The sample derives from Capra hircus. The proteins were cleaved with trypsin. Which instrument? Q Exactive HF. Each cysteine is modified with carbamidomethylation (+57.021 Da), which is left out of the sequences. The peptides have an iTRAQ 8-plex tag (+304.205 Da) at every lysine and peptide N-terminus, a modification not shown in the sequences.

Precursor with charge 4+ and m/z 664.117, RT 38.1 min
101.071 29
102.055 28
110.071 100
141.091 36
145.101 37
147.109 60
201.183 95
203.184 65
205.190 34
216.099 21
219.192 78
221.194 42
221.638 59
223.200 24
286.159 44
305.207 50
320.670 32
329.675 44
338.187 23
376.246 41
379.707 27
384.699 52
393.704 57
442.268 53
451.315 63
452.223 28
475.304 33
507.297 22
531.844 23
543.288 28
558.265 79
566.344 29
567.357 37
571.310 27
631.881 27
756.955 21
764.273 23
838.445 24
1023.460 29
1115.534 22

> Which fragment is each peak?
451.315 y_1; 566.344 y_2; 442.268 b_1; 221.638 b_1 2+; 571.310 b_2; 286.159 b_2 2+; 329.675 b_3 2+; 393.704 b_4 2+; 558.265 b_7 2+; 320.670 b_3-H2O 2+; 384.699 b_4-H2O 2+; 216.099 internal SQ; 101.071 Imm-Q; 102.055 Imm-E; 110.071 Imm-H

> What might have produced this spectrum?
HESQVDDVVNDLKDK (prob. 99%)

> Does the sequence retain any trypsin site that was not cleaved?
1 (after K13).

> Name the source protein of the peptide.
Receptor expression-enhancing protein (REEP5, A0A452FH01), residues 148 to 162.

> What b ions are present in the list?
b1, b2, b3, b4 and b7.

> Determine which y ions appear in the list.
y1 and y2.